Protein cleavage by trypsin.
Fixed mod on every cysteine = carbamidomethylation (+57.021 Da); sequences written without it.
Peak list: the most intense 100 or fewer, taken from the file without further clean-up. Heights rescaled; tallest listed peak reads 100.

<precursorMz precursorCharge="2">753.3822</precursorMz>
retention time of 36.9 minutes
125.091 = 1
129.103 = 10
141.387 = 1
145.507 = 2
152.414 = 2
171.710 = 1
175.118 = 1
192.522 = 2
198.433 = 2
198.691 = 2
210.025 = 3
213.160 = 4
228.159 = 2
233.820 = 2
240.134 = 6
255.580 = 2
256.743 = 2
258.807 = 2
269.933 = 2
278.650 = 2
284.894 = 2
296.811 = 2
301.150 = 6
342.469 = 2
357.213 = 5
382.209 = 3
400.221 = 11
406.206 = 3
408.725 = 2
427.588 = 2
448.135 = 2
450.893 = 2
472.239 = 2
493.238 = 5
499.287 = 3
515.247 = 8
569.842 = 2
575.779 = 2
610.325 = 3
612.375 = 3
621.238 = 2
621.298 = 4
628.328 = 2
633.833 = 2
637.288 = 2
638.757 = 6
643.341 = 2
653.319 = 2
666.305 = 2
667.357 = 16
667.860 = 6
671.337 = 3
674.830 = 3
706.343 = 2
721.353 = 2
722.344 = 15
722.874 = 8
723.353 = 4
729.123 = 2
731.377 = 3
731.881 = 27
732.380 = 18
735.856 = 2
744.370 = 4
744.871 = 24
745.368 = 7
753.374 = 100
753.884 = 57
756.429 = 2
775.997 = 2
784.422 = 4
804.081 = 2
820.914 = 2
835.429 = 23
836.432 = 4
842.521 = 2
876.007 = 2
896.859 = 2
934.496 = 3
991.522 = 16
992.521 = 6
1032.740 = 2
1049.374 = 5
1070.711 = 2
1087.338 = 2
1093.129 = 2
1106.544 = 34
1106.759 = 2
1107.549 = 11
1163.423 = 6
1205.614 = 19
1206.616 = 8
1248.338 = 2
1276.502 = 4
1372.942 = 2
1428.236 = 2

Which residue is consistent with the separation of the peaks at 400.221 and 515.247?
The gap equals 115.026 and corresponds to aspartate (D), which has a residue mass of 115.027.

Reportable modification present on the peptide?
Yes, as follows: carbamylation on the N-terminus.

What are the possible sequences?
[Carbamyl]-EKVDGVITQSGSSR (probable)

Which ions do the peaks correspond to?
175.118: y1
213.160: int. VI
301.150: b2
382.209: b3-H2O
400.221: b3
406.206: y4
493.238: y5
515.247: b4
621.298: y6
643.341: a6
653.319: b6-H2O
667.357: y13 2+
667.860: y13 2+ isotope
671.337: b6
722.344: y7
723.353: y7 isotope
744.370: precursor-H2O 2+
744.871: precursor-NH3 2+
745.368: precursor-NH3 2+ isotope
756.429: a7
784.422: b7
835.429: y8
836.432: y8 isotope
934.496: y9
991.522: y10
992.521: y10 isotope
1106.544: y11
1107.549: y11 isotope
1205.614: y12
1206.616: y12 isotope

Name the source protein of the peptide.
Iron hydrogenase (DA01_03260, A0A0V8M3T7), residues 7 to 20; number of other genes with the same peptide: 2.